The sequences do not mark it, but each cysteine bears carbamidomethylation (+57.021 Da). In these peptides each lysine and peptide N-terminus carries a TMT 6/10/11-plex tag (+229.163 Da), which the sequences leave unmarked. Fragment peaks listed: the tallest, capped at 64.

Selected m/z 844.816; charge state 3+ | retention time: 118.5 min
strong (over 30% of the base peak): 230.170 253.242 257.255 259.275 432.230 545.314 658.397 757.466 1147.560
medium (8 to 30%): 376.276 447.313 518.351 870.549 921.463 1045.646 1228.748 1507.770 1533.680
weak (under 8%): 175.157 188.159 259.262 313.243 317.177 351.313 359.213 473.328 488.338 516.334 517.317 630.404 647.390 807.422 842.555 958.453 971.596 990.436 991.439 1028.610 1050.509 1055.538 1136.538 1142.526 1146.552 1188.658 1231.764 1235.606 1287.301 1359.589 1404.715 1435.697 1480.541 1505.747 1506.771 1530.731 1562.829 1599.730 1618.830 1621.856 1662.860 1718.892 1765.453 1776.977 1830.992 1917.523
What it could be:
1. SDIIVITGKPENCEAAK, probability 99%
Modifications: only the fixed ones | Formula: C102[13C]12H193N24[15N]3O34S | Monoisotopic mass: 2531.4238 Da | Backbone bonds with an ion: 15 of 16 | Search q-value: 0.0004 | Observed mass: 2531.426 Da | Stretches of unproven order: S1-D2
Annotation:
- 230.170: cleaved tag
- 1147.560: y8
- 432.230: b2
- 757.466: b5
- 658.397: b4
- 545.314: b3
- 870.549: b6
- 376.276: y1
- 447.313: y2
- 921.463: y6
- 518.351: y3
- 517.317: a3
- 647.390: y4
- 630.404: a4
- 1050.509: y7
- 807.422: y5
- 516.334: TGK internal
- 971.596: b7
- 1028.610: b8
- 842.555: a6

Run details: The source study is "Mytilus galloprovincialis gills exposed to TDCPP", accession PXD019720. The sample was prepared from Mytilus galloprovincialis. Sample details: run type: fraction series; material: gills; mixed conditions: control, solvent control (acetone) and TDCPP 10 µg/L at 7 and 28 days; extract: high pH reversed-phase peptide fraction; fraction: fraction 5. The digesting enzyme was trypsin. MS/MS acquired on LTQ Orbitrap Elite.